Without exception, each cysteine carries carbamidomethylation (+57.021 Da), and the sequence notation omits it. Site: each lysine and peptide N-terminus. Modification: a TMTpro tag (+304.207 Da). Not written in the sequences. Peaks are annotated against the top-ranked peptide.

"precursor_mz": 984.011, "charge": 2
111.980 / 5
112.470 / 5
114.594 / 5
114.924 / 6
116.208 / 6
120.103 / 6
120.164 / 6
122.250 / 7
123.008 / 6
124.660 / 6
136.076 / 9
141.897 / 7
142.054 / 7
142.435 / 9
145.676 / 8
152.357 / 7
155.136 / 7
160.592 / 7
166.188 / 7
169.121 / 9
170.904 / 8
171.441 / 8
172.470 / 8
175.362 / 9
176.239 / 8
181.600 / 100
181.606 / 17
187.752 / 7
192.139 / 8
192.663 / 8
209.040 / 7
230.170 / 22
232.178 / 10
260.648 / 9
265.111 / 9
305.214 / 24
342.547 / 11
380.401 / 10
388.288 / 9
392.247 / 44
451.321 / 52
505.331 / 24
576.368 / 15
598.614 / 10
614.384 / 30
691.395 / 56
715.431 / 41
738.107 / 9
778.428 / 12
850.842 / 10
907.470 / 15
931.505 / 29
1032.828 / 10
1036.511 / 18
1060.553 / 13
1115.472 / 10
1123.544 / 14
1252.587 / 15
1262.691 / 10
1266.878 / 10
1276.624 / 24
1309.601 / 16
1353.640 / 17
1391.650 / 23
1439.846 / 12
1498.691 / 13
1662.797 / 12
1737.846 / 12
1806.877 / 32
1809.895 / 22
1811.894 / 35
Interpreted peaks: y1 (451.321), y2 (614.384), y3 (715.431), y5 (931.505), y6 (1060.553), y8 (1276.624), y9 (1391.650), b1 (392.247), b2 (505.331), b3 (576.368), b4 (691.395), b5 (778.428), b6 (907.470), b7 (1036.511), b8 (1123.544), b9 (1252.587), b10 (1353.640), b11-H2O (1498.691), Y immonium (136.076), whole tag (305.214)
Top candidate: SIADSEESETYK 99%
Modified residues: only the fixed ones | Formula: C72[13C]14H137N15[15N]4O32 | Matched intensity: 45% | Bonds covered: 11 of 11 | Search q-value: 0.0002 | Protein: Replication termination factor 2 (Rtf2, Q99K95) | Location: 269-280 | Taxon: Mus musculus | Neutral mass: 1966.007 Da | Stretches of unproven order: none

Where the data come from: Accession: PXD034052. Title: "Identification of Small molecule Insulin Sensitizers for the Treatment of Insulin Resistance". The sample was taken from Mus musculus. Sample conditions: multiplex: pooled TMTpro-16plex channels of mixed experimental conditions. Protein cleavage by trypsin. Recorded with HCD fragmentation (instrument: Orbitrap Eclipse).